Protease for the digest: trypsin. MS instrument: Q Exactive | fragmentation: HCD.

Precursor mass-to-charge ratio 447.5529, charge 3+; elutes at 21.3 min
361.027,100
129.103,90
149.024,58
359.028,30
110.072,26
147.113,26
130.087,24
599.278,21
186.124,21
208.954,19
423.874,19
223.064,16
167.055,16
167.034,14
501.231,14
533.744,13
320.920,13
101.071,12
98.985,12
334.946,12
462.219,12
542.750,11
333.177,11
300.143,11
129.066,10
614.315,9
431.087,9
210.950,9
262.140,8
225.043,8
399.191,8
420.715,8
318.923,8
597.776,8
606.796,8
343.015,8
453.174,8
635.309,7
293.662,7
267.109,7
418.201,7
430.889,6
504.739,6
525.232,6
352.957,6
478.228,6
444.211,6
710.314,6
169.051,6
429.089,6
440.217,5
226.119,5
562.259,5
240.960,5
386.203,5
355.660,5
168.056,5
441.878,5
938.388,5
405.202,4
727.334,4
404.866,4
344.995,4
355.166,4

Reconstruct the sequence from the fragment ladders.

In neutral form, the 3+ precursor at m/z 447.5529 has a mass of 1339.637 Da.

y ions, from the C-terminus, starting at water plus a proton (19.018):
y1 147.113: +128.095 = K
y2 262.140: +115.027 = D
y3 333.177: +71.037 = A
y4 462.219: +129.042 = E
y5 599.278: +137.059 = H
y6 727.334: +128.056 = Q
MH+ minus the last y ion: 613.31 = a gap of unknown composition

b ladder, read from the N-terminal end, beginning with a proton (1.007):
b? 129.066: +128.059 = a gap that may be Q, or A + G (this step gives no order)
b? 386.203: +257.137 = a gap that may be E + K, or R + T (this step gives no order)
b? 501.231: +115.028 = D
b? 614.315: +113.084 = L/I

That gives (128.059 Da)(257.137 Da)DLQHEADK; these steps do not settle the rest. L is written for L/I.

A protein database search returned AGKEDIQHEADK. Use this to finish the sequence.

128.059 = AG (calculated 128.059)
257.137 = KE (calculated 257.138)
Its calculated mass is 1339.637 Da, and the precursor gives 1339.637.

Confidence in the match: near certain, 99%
Explained peaks: [(101.071, "a2"), (110.072, "imm. H"), (129.066, "b2"), (129.103, "y1-H2O"), (130.087, "y1-NH3"), (147.113, "y1"), (262.140, "y2"), (300.143, "y5++"), (333.177, "y3"), (355.166, "y6-H2O++"), (355.660, "y6-NH3++"), (386.203, "b4"), (404.866, "y10+++"), (405.202, "y10+++ iso1"), (420.715, "y7++"), (423.874, "y11+++"), (440.217, "b8++"), (441.878, "p-NH3+++"), (444.211, "y4-H2O"), (453.174, "int. HEAD"), (462.219, "y4"), (478.228, "y8++"), (501.231, "b5"), (504.739, "b9++"), (533.744, "y9-H2O++"), (542.750, "y9++"), (597.776, "b11++"), (599.278, "y5"), (606.796, "y10++"), (614.315, "b6"), (635.309, "y11++"), (710.314, "y6-NH3"), (727.334, "y6")]